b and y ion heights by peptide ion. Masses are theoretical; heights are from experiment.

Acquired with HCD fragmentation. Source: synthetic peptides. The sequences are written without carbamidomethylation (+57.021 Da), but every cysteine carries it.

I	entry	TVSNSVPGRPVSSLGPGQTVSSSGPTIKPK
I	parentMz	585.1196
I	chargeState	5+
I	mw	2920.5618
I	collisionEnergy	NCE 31
peak_mz      abundance %  annotation
======================================
147.11       12           y1
201.12       97           b2
244.17       85           y2
288.16       17           b3
342.23       44           y6(2+)
370.74       20           y7(2+)
372.26       39           y3
414.25       9            y8(2+)
457.77       12           y9(2+)
485.34       13           y4
489.23       21           b5
495.28       21           y15(3+)
501.28       35           y10(2+)
514.28       13           y16(3+)
550.82       19           y11(2+)
586.39       13           y5
591.32       10           b12(2+)
601.34       24           y12(2+)
683.45       34           y6
693.88       17           y14(2+)
719.89       7            b15(2+)
740.47       35           y7
742.41       23           y15(2+)
770.92       15           y16(2+)
778.76       17           y24(3+)
827.50       31           y8
898.47       7            b9
914.53       36           y9
1001.56      100          y10
1100.63      20           y11
1181.63      8            b12
1201.68      13           y12
$$$$

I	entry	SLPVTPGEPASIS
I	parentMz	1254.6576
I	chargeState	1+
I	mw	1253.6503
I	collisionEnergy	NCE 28
peak_mz      abundance %  annotation
======================================
201.12       2            b2
298.18       21           b3
306.17       1            y3
397.24       3            b4
474.26       44           y5
498.29       7            b5
603.30       2            y6
757.37       100          y8
781.41       17           b8
858.42       30           y9
949.50       6            b10
1036.53      6            b11
1054.54      31           y11
1149.61      3            b12
$$$$

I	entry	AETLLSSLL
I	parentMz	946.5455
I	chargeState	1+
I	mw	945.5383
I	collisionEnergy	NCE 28
peak_mz      abundance %  annotation
======================================
201.09       20           b2
245.19       16           y2
302.13       61           b3
415.22       100          b4
528.30       83           b5
532.33       71           y5
615.33       58           b6
702.37       66           b7
815.45       59           b8
$$$$

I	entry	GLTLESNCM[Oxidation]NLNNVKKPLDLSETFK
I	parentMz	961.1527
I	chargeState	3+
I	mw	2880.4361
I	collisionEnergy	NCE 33
peak_mz      abundance %  annotation
======================================
147.11       20           y1
171.11       43           b2
272.16       87           b3
294.18       25           y2
385.24       5            b4
395.23       25           y3
514.29       5            b5
524.27       11           y4
525.28       4            y9(2+)
589.33       5            y10(2+)
611.30       27           y5
724.39       39           y6
816.95       7            y14(2+)
839.41       15           y7
873.49       4            y15(2+)
930.51       8            y16(2+)
952.50       10           y8
1049.55      100          y9
1084.05      4            y18(2+)
1177.65      34           y10
1305.74      17           y11
1518.85      7            y13
1632.90      6            y14
$$$$

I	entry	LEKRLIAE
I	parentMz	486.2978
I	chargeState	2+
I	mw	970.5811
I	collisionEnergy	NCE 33
peak_mz      abundance %  annotation
======================================
148.06       53           y1
219.10       50           y2
243.13       20           b2
264.17       3            b4(2+)
320.71       4            b5(2+)
365.23       24           y6(2+)
377.25       13           b6(2+)
412.77       16           b7(2+)
429.76       21           y7(2+)
527.33       12           b4
601.37       20           y5
640.41       32           b5
729.46       100          y6
753.50       38           b6
824.54       19           b7
858.50       59           y7
$$$$

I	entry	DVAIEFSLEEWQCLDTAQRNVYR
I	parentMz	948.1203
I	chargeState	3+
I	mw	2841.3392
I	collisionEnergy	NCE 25
peak_mz      abundance %  annotation
======================================
215.10       32           b2
286.14       79           b3
399.22       21           b4
528.27       11           b5
675.33       7            b6
698.34       7            y11(2+)
762.37       14           b7
855.41       21           y13(2+)
919.93       25           y14(2+)
984.46       43           y15(2+)
1007.54      4            y8
1041.00      25           y16(2+)
1084.51      54           y17(2+)
1158.05      71           y18(2+)
1222.57      100          y19(2+)
1279.11      25           y20(2+)
1314.63      18           y21(2+)
$$$$

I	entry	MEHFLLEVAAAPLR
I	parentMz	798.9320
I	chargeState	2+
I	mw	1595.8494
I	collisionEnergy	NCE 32
peak_mz      abundance %  annotation
======================================
175.12       30           y1
385.26       16           y3
398.15       90           b3
456.29       13           y4
527.33       16           y5
545.22       34           b4
598.37       24           y6
658.30       30           b5
668.89       22           y12(2+)
697.44       41           y7
771.39       11           b6
826.48       62           y8
900.43       13           b7
939.56       90           y9
999.50       8            b8
1052.65      100          y10
1070.53      8            b9
1141.57      7            b10
1199.71      75           y11
$$$$

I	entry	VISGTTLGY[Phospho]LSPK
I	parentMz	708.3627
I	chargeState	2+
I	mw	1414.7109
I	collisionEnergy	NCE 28
peak_mz      abundance %  annotation
======================================
147.11       2            y1
213.16       35           b2
244.17       12           y2
300.19       9            b3
331.20       8            y3
357.21       2            b4
444.28       5            y4
458.26       3            b5
479.74       2            y8(2+)
530.26       2            y9(2+)
559.31       3            b6
602.29       8            y11(2+)
658.83       5            y12(2+)
672.39       2            b7
687.31       6            y5
744.33       59           y6
857.42       27           y7
958.46       29           y8
1059.51      11           y9
1116.53      21           y10
1203.57      100          y11
1316.65      1            y12
$$$$

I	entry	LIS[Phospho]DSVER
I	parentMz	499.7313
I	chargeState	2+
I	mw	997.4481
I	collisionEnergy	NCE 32
peak_mz      abundance %  annotation
======================================
175.12       55           y1
227.18       40           b2
304.16       15           y2
403.23       15           y3
443.19       11           y7(2+)
490.26       89           y4
605.29       51           y5
772.29       100          y6
885.37       2            y7
$$$$

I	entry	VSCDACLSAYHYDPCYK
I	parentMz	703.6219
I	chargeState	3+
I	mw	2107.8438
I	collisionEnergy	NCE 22
peak_mz      abundance %  annotation
======================================
147.11       4            y1
187.11       35           b2
347.14       2            b3
462.17       7            b4
491.71       3            y7(2+)
533.20       4            b5
567.26       39           y4
573.24       3            y8(2+)
608.76       6            y9(2+)
652.27       16           y10(2+)
682.29       5            y5
708.82       14           y11(2+)
771.80       11           b13(2+)
788.83       30           y12(2+)
824.35       30           y13(2+)
845.35       3            y6
881.86       69           y14(2+)
961.88       100          y15(2+)
982.41       2            y7
1005.39      74           y16(2+)
1303.54      2            y10
$$$$

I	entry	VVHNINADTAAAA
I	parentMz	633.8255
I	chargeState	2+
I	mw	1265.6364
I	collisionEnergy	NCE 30
peak_mz      abundance %  annotation
======================================
161.09       65           y2
232.13       12           y3
336.20       8            b3
374.71       8            b7(2+)
432.22       18           b8(2+)
450.25       9            b4
482.75       100          b9(2+)
518.26       46           b10(2+)
553.78       19           b11(2+)
563.33       18           b5
677.37       15           b6
748.41       21           b7
863.44       26           b8
964.48       30           b9
1035.52      44           b10
1106.56      43           b11
$$$$

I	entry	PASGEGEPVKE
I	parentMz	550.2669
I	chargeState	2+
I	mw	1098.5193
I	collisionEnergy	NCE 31
peak_mz      abundance %  annotation
======================================
148.06       29           y1
169.10       75           b2
256.13       23           b3
276.16       90           y2
313.15       5            b4
375.22       7            y3
442.19       20           b5
472.28       59           y4
476.74       3            b10(2+)
499.21       5            b6
501.74       2            y10(2+)
601.32       2            y5
628.26       60           b7
658.34       19           y6
725.31       11           b8
787.38       6            y7
824.38       47           b9
844.40       24           y8
931.44       100          y9
952.47       4            b10
1002.47      52           y10
$$$$

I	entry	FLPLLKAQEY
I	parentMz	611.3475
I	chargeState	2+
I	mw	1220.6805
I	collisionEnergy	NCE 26
peak_mz      abundance %  annotation
======================================
182.08       3            y1
261.16       10           b2
481.27       100          y8(2+)
537.81       1            y9(2+)
638.31       4            y5
751.40       9            y6
864.48       4            y7
961.54       34           y8
$$$$